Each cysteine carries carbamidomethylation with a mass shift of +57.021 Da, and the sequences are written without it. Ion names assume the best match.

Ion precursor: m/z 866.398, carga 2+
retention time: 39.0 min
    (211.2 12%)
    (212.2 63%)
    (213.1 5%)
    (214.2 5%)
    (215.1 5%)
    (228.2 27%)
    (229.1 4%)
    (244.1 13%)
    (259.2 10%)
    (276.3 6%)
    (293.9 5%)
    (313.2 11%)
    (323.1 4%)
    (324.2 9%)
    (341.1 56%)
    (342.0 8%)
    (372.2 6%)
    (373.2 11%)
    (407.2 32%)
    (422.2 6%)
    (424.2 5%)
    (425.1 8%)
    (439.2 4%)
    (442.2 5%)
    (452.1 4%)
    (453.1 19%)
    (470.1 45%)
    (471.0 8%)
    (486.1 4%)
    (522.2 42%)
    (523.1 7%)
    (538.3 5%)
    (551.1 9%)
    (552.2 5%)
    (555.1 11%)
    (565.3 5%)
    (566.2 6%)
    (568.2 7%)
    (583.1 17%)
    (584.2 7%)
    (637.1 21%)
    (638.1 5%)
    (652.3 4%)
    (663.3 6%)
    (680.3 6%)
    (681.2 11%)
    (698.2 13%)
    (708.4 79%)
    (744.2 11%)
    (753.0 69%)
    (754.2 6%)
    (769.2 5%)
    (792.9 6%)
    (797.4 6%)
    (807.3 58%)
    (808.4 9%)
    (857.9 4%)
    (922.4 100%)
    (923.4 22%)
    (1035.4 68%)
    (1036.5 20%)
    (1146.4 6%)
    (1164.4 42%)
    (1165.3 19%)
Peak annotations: 211.2 [b2-NH3], 228.2 [b2], 407.2 [y3], 422.2 [b4-NH3], 439.2 [b4], 522.2 [y4], 523.1 [y4+i], 551.1 [b5-NH3], 568.2 [b5], 637.1 [y5], 638.1 [y5+i], 680.3 [b6-NH3], 708.4 [y6], 753.0 [y13²⁺], 807.3 [y7], 808.4 [y7+i], 922.4 [y8], 923.4 [y8+i], 1035.4 [y9], 1036.5 [y9+i], 1146.4 [y10-H2O], 1164.4 [y10], 1165.3 [y10+i]
Best hit: LNPNEEIDVADDMTR
Certainty: 0.99
Modified residues: none | Theoretical neutral mass: 1730.7781 Da | Backbone bonds with an ion: 10 of 14 | Source protein: Bifunctional cytochrome P450/NADPH--P450 reductase 2 (cypB, O08336) | Protein's organism: Bacillus subtilis

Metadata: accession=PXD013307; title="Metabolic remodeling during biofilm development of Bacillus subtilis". The specimen is from Bacillus subtilis subsp. subtilis NCIB 3610 = ATCC 6051 = DSM 10. Conditions of this sample: strain: NCIB 3610; material: pellicle biofilm cells; time: 32 h. The digest was prepared with trypsin. Fragmentation type: HCD. Fragment m/z values are accurate only to about 0.5.